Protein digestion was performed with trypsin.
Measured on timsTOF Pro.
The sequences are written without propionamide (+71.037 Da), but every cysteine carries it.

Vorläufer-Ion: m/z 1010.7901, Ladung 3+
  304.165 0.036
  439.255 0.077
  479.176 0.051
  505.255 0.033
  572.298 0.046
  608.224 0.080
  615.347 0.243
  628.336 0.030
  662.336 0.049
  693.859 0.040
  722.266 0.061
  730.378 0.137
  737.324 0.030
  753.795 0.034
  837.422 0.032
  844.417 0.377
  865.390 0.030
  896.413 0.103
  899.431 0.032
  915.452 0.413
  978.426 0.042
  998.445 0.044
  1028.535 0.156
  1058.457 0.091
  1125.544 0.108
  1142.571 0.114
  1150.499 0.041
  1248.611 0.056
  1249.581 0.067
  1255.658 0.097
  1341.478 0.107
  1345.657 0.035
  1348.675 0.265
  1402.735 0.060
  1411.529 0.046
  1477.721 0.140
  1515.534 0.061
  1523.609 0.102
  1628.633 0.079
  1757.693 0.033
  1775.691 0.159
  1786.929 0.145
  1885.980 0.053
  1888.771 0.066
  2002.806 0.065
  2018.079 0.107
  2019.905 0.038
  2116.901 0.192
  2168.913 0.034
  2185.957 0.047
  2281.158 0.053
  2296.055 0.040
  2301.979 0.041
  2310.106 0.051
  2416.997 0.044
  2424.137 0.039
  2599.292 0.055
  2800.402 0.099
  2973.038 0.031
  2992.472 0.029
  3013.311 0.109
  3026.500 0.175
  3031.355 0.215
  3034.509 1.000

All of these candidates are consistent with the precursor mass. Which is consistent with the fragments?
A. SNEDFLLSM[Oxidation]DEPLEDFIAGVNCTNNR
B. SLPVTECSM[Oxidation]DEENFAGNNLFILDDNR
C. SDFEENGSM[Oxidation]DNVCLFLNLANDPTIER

Candidate C, SDFEENGSM[Oxidation]DNVCLFLNLANDPTIER.

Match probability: 99%
Ion assignments: 304.17 [y2], 615.35 [y5], 730.38 [y6], 844.42 [y7], 915.45 [y8], 1028.54 [y9], 1142.57 [y10], 1255.66 [y11], 628.34 [y11²⁺], 1402.74 [y12], 479.18 [b4], 608.22 [b5], 722.27 [b6], 1341.48 [b12], 1515.53 [b13], 1628.63 [b14], 1775.69 [b15], 1888.77 [b16], 2002.81 [b17], 1125.54 [y10-NH3], 1885.98 [y16-NH3], 1757.69 [b15-H2O], 2168.91 [b19-H2O]